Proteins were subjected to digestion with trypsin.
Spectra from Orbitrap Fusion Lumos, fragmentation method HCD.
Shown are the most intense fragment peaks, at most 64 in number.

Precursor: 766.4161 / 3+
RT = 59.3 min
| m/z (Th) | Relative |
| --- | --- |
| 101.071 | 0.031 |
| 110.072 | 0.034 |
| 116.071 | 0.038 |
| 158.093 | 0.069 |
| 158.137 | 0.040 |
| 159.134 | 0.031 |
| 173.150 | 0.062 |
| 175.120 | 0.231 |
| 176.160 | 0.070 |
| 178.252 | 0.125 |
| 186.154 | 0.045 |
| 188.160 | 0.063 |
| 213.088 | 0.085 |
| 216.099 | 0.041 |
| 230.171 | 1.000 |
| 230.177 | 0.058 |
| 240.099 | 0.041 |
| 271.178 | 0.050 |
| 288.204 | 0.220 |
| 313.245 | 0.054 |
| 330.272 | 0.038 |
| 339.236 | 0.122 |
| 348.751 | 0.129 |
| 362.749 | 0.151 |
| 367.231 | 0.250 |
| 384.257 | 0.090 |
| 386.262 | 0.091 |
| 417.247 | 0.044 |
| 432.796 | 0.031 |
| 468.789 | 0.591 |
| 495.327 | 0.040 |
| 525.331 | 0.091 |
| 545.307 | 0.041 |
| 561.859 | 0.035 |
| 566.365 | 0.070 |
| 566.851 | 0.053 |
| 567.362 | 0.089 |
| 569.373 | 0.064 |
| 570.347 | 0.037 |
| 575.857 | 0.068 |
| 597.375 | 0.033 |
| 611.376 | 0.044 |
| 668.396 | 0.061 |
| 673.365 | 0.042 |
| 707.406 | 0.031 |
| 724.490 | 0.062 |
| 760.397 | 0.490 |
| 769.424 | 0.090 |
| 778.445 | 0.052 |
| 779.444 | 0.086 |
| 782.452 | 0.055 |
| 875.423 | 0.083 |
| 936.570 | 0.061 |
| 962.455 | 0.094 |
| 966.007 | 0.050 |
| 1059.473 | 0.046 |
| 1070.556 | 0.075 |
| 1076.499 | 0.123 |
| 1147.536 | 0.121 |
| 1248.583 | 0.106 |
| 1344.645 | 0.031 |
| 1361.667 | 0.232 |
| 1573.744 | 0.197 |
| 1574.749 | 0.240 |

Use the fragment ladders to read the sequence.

Charge 3+ and m/z 766.4161 put the neutral mass of the precursor at 2296.226 Da.

Take water plus a proton (19.018) as the start and read the y series from the C-terminus:
y1 175.120: +156.102 = R
y2 288.204: +113.084 = L/I
y3 417.247: +129.043 = E
y4 545.307: +128.060 = Q
y5 673.365: +128.058 = Q
y6 760.397: +87.032 = S
y7 875.423: +115.026 = D
y8 962.455: +87.032 = S
y9 1076.499: +114.044 = N
y10 1147.536: +71.037 = A
y11 1248.583: +101.047 = T
y12 1361.667: +113.084 = L/I
y14 1573.744: +212.077 = a mass that would fit D + P
From: last y ion; to: whole peptide (MH+); difference: 723.49 = a mass that would fit H + K(+229.16), after taking off the terminal +229.16

b series, N-terminal end first, starting from the mass of a proton (1.007):
b1 367.231: +366.224 = H with the terminal +229.16
b2 724.490: +357.259 = K(+229.16)
b4 936.570: +212.080 = a mass that would fit D + P

Partial sequence: (+229.16)-HK(+229.16){212.080}LTANSDSQQELR. Any L could be I.

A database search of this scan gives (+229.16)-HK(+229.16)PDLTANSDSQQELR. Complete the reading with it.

Gap 212.080 -> PD (212.080)
Its calculated mass is 2296.218 Da, and the precursor gives 2296.226.

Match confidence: 0.99
Matched peaks: [(230.171, "whole tag"), (468.789, "b4^2"), (760.397, "y6"), (367.231, "b1"), (1574.749, "y14 isotope"), (1361.667, "y12"), (175.120, "y1"), (288.204, "y2"), (1573.744, "y14"), (362.749, "b2^2"), (1076.499, "y9"), (339.236, "a1"), (1147.536, "y10"), (1248.583, "y11"), (962.455, "y8"), (525.331, "b5^2"), (769.424, "b10^2"), (213.088, "int PD"), (875.423, "y7"), (158.093, "y1-NH3"), (575.857, "b6^2"), (724.490, "b2"), (936.570, "b4"), (668.396, "b8^2"), (566.851, "b6-H2O^2"), (966.007, "y15^2"), (271.178, "y2-NH3"), (1059.473, "y9-NH3"), (417.247, "y3"), (611.376, "b7^2"), (673.365, "y5"), (545.307, "y4"), (216.099, "int SQ"), (570.347, "int K(+229.16)PD"), (110.072, "imm. H"), (1344.645, "y12-NH3"), (101.071, "imm. Q")]